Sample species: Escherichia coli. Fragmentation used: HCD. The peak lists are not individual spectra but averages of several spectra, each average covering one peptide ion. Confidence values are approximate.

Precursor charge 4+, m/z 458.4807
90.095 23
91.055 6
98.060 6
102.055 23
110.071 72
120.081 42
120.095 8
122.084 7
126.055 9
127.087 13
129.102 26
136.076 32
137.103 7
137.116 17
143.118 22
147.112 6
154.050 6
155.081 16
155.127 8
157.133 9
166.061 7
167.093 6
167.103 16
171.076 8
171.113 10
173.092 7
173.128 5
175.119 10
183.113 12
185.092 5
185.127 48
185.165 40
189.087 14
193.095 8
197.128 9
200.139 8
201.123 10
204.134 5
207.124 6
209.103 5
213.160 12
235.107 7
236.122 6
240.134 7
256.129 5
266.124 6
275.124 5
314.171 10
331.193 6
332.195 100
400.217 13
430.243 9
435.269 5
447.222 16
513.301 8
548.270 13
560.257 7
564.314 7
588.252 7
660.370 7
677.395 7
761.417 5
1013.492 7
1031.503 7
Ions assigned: y1 = 185.13, y2 = 332.20, y3 = 447.22, y4 = 548.27, y9 = 1031.50, b2 = 213.16, y4-NH3^2 = 266.12, y9-H2O = 1013.49, a2 = 185.17, int LS-CO = 173.13, int LS-H2O = 183.11, int PS = 185.09, int LS = 201.12, int HH = 275.12, immonium E = 102.06, immonium H = 110.07, immonium F = 120.08
Proposed peptide: VLSEPHHPSGELTDFR[Label:13C(6)15N(4)] (90%)
Mods: a heavy SILAC label on R16 | Chemical formula: C74[13C]6H121N19[15N]4O26 | Calculated monoisotopic mass: 1829.8936 Da | Explained intensity: 48% | Bonds covered: 6 of 15 | From protein: Acylphosphatase (yccX, P0AB65)